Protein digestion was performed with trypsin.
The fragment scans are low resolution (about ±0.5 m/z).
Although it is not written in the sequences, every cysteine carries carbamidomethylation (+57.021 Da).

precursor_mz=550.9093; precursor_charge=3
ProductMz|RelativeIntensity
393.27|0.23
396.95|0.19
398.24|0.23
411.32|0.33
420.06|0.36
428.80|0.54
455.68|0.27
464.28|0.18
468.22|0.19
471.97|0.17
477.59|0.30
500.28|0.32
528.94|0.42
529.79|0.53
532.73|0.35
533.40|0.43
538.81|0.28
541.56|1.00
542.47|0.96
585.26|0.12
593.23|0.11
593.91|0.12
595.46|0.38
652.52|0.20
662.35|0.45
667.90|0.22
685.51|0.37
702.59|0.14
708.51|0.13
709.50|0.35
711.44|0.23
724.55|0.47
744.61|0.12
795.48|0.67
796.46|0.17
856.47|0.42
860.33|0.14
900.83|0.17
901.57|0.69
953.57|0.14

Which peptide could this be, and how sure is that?
KM(+15.99)NDFGM(+15.99)AEEFATK
Posterior probability: 99%

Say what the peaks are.
| m/z | ion |
|---|---|
| 795.48 | y7 |
| 428.80 | b7++ |
| 724.55 | y6 |
| 856.47 | b7 |
| 528.94 | b9++ |
| 595.46 | y5 |
| 709.50 | b6 |
| 500.28 | y9++ |
| 398.24 | y7++ |
| 652.52 | b5 |
| 464.28 | b8++ |
| 471.97 | y8++ |
| 796.46 | y7 M+1 |
| 702.59 | b12++ |
| 593.23 | b10++ |

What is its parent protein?
Protein TANC2 (TANC2, Q9HCD6), residues 1303 to 1316.

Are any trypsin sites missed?
The number of missed sites is 1: after K1.

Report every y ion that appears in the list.
y5, y6, y7, y8 and y9.

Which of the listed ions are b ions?
b5, b6, b7, b8, b9, b10 and b12.